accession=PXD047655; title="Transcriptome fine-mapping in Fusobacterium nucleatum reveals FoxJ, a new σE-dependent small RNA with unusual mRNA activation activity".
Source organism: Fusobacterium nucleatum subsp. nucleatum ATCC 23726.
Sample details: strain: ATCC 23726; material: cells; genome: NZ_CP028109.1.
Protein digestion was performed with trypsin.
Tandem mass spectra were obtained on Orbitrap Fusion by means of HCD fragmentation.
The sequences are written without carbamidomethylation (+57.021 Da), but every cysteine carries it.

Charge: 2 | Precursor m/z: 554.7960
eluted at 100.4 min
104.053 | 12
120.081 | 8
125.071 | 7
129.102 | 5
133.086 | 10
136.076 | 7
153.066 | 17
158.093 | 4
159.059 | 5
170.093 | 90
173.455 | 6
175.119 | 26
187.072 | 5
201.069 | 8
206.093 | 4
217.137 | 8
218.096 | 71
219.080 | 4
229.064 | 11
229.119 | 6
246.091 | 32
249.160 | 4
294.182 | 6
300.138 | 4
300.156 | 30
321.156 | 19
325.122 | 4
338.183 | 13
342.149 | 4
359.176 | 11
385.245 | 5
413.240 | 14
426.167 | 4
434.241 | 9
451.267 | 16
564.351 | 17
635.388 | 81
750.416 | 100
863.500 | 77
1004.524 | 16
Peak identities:
* 175.119 = y(1) +R
* 338.183 = y(2) +Y
* 451.267 = y(3) +I
* 564.351 = y(4) +L
* 635.388 = y(5) +A
* 750.416 = y(6) +D
* 863.500 = y(7) +I
* 246.091 = b(2) +NM
* 359.176 = b(3) +I
* 158.093 = y(1)-NH3
* 321.156 = y(2)-NH3
* 434.241 = y(3)-NH3
* 229.064 = b(2)-NH3
* 342.149 = b(3)-NH3
* 218.096 = a(2)
* 187.072 = int DA
* 229.119 = int ID
* 300.156 = int IDA
* 413.240 = int IDAL
* 104.053 = immonium M
* 136.076 = immonium Y
Proposed peptide: NMIDALIYR (confident)
Mods: none
Cleavages seen: 7 of 8
Protein's organism: Fusobacterium nucleatum
Measured neutral mass: 1107.577 Da
Order not shown by the fragments: N1-M2